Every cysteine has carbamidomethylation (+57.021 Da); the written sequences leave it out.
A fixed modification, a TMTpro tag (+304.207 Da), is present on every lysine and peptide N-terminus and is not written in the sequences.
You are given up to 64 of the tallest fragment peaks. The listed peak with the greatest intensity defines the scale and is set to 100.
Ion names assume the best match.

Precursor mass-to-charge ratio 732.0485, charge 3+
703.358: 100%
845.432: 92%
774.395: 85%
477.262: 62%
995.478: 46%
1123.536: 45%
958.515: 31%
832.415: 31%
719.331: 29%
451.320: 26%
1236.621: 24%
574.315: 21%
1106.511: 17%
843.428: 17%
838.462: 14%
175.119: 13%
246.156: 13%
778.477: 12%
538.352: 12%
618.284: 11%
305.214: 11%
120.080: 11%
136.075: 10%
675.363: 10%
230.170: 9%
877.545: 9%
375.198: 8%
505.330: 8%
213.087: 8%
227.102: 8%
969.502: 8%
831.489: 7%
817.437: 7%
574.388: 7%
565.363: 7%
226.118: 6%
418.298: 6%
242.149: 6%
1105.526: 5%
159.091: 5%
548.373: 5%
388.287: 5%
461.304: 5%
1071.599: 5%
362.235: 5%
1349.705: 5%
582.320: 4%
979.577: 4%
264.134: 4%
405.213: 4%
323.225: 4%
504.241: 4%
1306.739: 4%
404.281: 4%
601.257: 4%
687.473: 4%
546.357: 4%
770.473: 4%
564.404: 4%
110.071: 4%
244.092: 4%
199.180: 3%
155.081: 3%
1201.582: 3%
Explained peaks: 175.119: y1+, 246.156: y2+, 375.198: y3+, 504.241: y4+, 618.284: y5+, 719.331: y6+, 832.415: y7+, 995.478: y8+, 1123.536: y9+, 1236.621: y10+, 1349.705: y11+, 675.363: y11++, 362.235: b1+, 477.262: b2+, 574.315: b3+, 703.358: b4+, 774.395: b5+, 845.432: b6+, 958.515: b7+, 1071.599: b8+, 601.257: y5-NH3+, 1105.526: y9-H2O+, 1106.511: y9-NH3+, 817.437: a6+, 213.087: int(DP), 227.102: int(PE), 242.149: int(IQ), 244.092: int(NE), 405.213: int(IQY), 136.075: imm(Y), 305.214: whole tag
Sequence: GDPEAALIQYLTNEEAR, secure, 99%
Modifications: only the fixed ones
Calculated monoisotopic mass: 2193.1238 Da
Mass error: -0.1 ppm
Cleavages seen: 16 of 16
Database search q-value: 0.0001
Measured neutral mass: 2193.124 Da
Residues the ladder does not order: none

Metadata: In terms of species, the sample is from Mus musculus. Recorded for this sample: material: chondrocytes; extract: total protein (unenriched); fraction: 08. Digestion enzyme: trypsin. Instrument of acquisition: Orbitrap Fusion Lumos.